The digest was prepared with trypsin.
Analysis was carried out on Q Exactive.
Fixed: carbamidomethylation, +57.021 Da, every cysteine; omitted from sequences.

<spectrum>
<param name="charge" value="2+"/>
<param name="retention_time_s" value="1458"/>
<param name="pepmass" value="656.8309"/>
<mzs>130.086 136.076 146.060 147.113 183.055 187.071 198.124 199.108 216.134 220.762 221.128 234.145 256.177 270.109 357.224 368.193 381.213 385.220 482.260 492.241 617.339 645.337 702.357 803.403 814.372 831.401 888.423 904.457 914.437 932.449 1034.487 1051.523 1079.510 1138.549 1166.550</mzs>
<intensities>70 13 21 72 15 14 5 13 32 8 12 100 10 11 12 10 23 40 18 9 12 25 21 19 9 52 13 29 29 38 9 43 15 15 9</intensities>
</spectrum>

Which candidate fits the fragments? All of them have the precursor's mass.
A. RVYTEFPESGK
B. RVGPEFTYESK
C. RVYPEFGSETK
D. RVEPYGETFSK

D fits best.

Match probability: 0.99
Assignments:
130.086 y1-NH3
136.076 Y immonium
147.113 y1
187.071 internal GE
216.134 y2-H2O
234.145 y2
256.177 b2
357.224 a3
368.193 b3-NH3
381.213 y3
385.220 b3
482.260 y4
617.339 a5
645.337 b5
702.357 b6
803.403 a7
814.372 b7-NH3
831.401 b7
904.457 a8
914.437 b8-H2O
932.449 b8
1051.523 a9
1079.510 b9
1138.549 y10-H2O
1166.550 b10